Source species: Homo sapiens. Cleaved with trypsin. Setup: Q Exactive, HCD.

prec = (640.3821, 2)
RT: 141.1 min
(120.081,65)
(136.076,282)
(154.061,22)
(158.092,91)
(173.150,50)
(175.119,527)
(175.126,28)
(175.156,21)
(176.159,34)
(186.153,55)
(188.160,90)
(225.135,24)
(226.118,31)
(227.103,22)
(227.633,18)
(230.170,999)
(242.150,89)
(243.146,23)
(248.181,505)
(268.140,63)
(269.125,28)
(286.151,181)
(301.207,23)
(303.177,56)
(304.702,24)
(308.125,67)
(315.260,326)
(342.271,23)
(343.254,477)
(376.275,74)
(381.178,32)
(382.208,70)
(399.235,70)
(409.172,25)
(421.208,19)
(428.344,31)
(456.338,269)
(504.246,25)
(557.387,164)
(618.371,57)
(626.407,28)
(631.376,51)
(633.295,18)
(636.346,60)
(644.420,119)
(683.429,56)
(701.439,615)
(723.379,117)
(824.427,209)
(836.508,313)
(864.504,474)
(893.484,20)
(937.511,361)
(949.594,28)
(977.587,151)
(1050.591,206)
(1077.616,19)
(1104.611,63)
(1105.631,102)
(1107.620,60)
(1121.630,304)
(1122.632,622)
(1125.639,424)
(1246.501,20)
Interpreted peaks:
175.119 → y1
303.177 → y2
636.346 → y5
723.379 → y6
824.427 → y7
937.511 → y8
343.254 → b1
456.338 → b2
557.387 → b3
644.420 → b4
701.439 → b5
864.504 → b6
977.587 → b7
158.092 → y1-NH3
286.151 → y2-NH3
399.235 → y3-NH3
626.407 → b4-H2O
683.429 → b5-H2O
315.260 → a1
428.344 → a2
836.508 → a6
949.594 → a7
631.376 → precursor-H2O^2
242.150 → int. LQ
308.125 → int. SGY
409.172 → int. TSGY
421.208 → int. SGYL
136.076 → Y immonium
230.170 → cleaved tag
Putative IDs:
- (+229.16)-LLTSGYLQR - 0.99
PTMs: a TMT 6/10/11-plex tag on the N-terminus
Theoretical neutral mass: 1278.7499 Da
Intensity explained: 66%
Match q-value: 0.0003
From protein: Ubiquitin thioesterase OTUB1 (OTUB1, Q96FW1)
Taxon: Homo sapiens
Residues whose order the peaks leave open: none